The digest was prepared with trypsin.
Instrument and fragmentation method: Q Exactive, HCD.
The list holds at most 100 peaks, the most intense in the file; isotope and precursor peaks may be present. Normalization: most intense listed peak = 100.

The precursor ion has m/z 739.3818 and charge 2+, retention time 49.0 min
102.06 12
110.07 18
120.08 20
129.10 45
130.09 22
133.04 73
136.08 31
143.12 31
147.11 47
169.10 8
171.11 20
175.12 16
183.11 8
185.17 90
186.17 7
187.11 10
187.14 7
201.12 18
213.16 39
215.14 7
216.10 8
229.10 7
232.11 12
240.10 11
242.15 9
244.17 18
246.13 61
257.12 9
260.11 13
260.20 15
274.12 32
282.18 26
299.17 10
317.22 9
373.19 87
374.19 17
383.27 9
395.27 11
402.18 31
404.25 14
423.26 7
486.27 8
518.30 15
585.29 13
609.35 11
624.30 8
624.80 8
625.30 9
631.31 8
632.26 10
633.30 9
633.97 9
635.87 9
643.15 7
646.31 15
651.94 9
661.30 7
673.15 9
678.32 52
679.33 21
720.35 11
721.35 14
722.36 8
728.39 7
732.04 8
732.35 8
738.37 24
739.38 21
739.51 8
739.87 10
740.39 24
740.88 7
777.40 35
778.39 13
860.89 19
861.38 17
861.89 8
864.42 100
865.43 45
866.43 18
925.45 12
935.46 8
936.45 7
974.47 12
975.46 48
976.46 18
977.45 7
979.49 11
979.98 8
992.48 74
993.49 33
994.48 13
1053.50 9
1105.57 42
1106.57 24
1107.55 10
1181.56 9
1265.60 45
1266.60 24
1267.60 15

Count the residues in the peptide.
Its length is 13 residues.

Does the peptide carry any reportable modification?
Yes, the peptide bears carbamidomethylation on C3 and carbamidomethylation on C8.

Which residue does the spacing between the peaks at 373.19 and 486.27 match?
Measured gap 113.08 versus residue mass 113.08: a match to leucine or isoleucine (L/I).

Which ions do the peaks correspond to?
y1-H2O (129.10), y1-NH3 (130.09), C(cam) immonium (133.04), internal GL-CO (143.12), y1 (147.11), internal SV-H2O (169.10), internal GL (171.11), a2 (185.17), a2 isotope (186.17), internal SV (187.11), b2 (213.16), internal QS (216.10), internal VC[Carbamidomethyl]-CO (232.11), internal LQ (242.15), internal C[Carbamidomethyl]L-CO (246.13), internal VC[Carbamidomethyl] (260.11), y2 (260.20), internal C[Carbamidomethyl]L (274.12), y3 (317.22), b3 (373.19), b3 isotope (374.19), internal C[Carbamidomethyl]LQ (402.18), y4 (404.25), b4 (486.27), y11-NH3^2+ (624.80), y11-NH3^2+ isotope (625.30), y11^2+ (633.30), y6-NH3 (661.30), y6 (678.32), y6 isotope (679.33), prec^2+ (739.38), y7 (777.40), y8 (864.42), y8 isotope (865.43), y8 2nd isotope (866.43), y9-H2O (974.47), y9-NH3 (975.46), y9-NH3 isotope (976.46), y9 (992.48), y9 isotope (993.49), y10 (1105.57), y10 isotope (1106.57), y11 (1265.60), y11 isotope (1266.60), y11 2nd isotope (1267.60)

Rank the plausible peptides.
LVC[Carbamidomethyl]LQSVC[Carbamidomethyl]NSGLK (confidence 99%)

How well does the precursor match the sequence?
Calculated m/z 739.3787 implies an error of +4.2 ppm.

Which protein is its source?
Vacuolar protein sorting-associated protein 33A (VPS33A, Q96AX1, Homo sapiens), residues 409 to 421 (shared; other genes: 1).